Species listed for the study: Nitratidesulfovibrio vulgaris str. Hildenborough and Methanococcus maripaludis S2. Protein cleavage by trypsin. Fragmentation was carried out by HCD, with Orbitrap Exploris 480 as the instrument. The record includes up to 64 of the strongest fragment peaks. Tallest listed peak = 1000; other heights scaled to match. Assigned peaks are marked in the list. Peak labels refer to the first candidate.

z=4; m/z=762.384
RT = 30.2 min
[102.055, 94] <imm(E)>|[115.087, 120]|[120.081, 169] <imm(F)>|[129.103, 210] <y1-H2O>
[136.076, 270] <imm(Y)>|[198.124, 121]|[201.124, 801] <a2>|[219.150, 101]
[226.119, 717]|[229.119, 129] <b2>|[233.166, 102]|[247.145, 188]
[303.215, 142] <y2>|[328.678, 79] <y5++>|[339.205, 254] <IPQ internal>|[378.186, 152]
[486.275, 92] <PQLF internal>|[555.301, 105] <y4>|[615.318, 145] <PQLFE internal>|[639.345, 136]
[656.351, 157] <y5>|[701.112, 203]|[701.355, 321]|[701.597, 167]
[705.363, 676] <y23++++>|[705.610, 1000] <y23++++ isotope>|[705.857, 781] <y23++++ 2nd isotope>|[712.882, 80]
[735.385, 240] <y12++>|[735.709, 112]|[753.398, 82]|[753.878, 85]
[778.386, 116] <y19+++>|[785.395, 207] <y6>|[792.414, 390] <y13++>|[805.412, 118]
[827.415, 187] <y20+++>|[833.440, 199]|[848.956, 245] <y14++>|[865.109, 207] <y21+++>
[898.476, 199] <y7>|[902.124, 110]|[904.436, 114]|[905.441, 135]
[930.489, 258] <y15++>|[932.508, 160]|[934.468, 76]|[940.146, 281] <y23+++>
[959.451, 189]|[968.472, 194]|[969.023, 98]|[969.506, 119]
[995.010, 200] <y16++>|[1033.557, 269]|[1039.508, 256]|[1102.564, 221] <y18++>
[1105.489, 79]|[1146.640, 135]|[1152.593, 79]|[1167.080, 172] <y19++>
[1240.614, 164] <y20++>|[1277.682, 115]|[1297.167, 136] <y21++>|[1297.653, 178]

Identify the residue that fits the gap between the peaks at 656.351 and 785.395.
The difference is 129.044, which corresponds to glutamate (E), residue mass 129.043.

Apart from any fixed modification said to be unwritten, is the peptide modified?
No, none to report.

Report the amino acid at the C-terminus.
Lysine, symbol K.

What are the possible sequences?
DIPQLFESQEYINSKNEIIETHDRK (confident, 99%)
Likely co-fragmented peptide: GGVGTIAYTVSEDVR/2 at m/z 762.40, with 805.412 = y7, 968.472 = y8, 1039.508 = y9, 1152.593 = y10